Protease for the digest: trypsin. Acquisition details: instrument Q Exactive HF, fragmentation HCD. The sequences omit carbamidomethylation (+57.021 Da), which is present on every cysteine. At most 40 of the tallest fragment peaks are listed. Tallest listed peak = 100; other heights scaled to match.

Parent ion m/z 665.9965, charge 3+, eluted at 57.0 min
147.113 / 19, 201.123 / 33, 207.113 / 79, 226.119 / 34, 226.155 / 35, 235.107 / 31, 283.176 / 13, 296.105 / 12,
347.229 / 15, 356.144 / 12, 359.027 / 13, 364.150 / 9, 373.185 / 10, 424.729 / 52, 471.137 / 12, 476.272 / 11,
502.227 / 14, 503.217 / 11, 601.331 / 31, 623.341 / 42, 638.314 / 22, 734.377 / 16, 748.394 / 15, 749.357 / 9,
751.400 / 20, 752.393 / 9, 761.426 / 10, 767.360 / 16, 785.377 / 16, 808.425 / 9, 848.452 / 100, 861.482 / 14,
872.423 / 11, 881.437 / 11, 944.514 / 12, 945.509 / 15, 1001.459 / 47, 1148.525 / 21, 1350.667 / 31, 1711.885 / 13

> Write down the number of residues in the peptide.
17 residues long.

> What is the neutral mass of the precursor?
Take the m/z, subtract 1.00728, multiply what remains by 3, and you get 1994.968 Da.

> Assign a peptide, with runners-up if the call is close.
1) YAEGPKPEEFPQFESLK | near certain

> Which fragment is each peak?
147.11,y1
201.12,internal SL
207.11,a2
226.12,internal PQ
226.16,internal PK
235.11,b2
283.18,internal GPK
347.23,y3
356.14,internal PEE
364.15,b3
373.19,internal FPQ
424.73,y7++
476.27,y4
502.23,internal EFPQ
503.22,internal PEEF
623.34,y5
734.38,y6-NH3
751.40,y6
848.45,y7
872.42,b8
881.44,y15++
1001.46,b9
1148.53,b10
1350.67,y11